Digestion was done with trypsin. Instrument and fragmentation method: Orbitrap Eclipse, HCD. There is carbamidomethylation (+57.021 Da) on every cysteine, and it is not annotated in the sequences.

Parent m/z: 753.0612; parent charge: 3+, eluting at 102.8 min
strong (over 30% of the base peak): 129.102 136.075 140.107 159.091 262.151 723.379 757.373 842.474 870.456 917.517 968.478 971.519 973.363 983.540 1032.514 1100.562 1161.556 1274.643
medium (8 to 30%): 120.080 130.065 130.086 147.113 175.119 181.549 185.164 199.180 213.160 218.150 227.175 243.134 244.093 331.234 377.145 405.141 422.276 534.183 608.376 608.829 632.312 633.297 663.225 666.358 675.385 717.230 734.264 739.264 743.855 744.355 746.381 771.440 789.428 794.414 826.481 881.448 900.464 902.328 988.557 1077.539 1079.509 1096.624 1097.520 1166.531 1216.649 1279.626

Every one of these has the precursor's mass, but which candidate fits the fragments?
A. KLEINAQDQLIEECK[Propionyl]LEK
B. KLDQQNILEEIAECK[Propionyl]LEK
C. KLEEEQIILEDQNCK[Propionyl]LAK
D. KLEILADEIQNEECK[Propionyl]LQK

Choice C (KLEEEQIILEDQNCK[Propionyl]LAK).

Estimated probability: 90%
Identified fragments: 129.102 y1-H2O; 130.086 y1-NH3; 147.113 y1; 218.150 y2; 331.234 y3; 675.385 y5; 757.373 b6; 789.428 y6; 870.456 b7; 900.464 y7-NH3; 983.540 b8; 1032.514 y8; 1096.624 b9; 1161.556 y9; 1274.643 y10